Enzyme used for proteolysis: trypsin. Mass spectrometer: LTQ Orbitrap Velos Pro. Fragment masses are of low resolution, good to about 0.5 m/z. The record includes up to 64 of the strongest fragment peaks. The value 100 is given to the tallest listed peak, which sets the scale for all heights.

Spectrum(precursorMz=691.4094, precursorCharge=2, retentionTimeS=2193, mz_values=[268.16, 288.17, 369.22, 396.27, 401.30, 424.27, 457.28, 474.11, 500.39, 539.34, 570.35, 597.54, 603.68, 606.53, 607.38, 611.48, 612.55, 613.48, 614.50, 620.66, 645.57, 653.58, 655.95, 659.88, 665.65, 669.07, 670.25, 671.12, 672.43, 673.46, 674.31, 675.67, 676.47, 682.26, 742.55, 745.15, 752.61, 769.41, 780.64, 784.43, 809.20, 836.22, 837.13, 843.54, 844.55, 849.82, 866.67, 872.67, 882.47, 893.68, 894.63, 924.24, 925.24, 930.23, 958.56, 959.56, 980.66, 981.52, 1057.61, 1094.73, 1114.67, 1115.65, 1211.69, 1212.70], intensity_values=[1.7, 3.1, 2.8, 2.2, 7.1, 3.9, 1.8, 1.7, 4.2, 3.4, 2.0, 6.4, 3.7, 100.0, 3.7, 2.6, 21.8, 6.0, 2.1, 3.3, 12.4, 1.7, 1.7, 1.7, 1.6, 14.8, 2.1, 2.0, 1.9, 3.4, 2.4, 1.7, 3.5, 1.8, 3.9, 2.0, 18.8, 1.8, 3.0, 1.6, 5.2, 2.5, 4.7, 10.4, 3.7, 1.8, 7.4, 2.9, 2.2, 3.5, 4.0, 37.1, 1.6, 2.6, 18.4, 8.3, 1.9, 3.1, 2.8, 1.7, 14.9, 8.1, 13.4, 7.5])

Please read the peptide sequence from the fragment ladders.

From precursor m/z 691.4094 and charge 2+, the neutral mass comes to 1380.804 Da.

y ladder from the C-terminus, baseline water + proton = 19.018:
y2 288.17: +269.15 = a gap that may be L/I + R (this step gives no order)
y3 401.30: +113.13 = L/I
y4 500.39: +99.09 = V
y5 613.48: +113.09 = L/I
y6 742.55: +129.07 = E
y7 843.54: +100.99 = T
y8 958.56: +115.02 = D
y9 1057.61: +99.05 = V
y10 1114.67: +57.06 = G
y11 1211.69: +97.02 = P
From the final y ion to the whole peptide (MH+): 170.12 = L/I with the terminal +57.02

Reading the b ions from the N-terminus, with a proton (1.007) as the start:
b? 268.16: +267.15 = a stretch of undetermined residues
b? 424.27: +156.11 = a gap that may be R, or G + V (this step gives no order)
b? 539.34: +115.07 = D
b? 769.41: +230.07 = a gap that may be D + D, or E + T, or M + V (this step gives no order)
b? 882.47: +113.06 = L/I
b? 981.52: +99.05 = V
Taking water and the last b ion from MH+ leaves 382.28 = a stretch of undetermined residues

These steps get as far as [+57.0215]-LPGVDTELVL<gap 269.15>, leaving the gaps open. Each L may be isoleucine.

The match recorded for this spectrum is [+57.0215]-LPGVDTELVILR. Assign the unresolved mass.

- LR: calculated 269.185, observed 269.15
The peptide's calculated mass is 1380.798 Da.

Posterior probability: 85%
What each peak is:
y2: 288.17
y3: 401.30
y4: 500.39
y5: 613.48
y6: 742.55
y7: 843.54
y8: 958.56
y9: 1057.61
y10: 1114.67
y11: 1211.69
y11²⁺: 606.53
b2: 268.16
b4: 424.27
b5: 539.34
b7: 769.41
b8: 882.47
b9: 981.52
a4: 396.27
y5 isotope: 614.50
y7 isotope: 844.55
y8 isotope: 959.56
y10 isotope: 1115.65
y11 isotope: 1212.70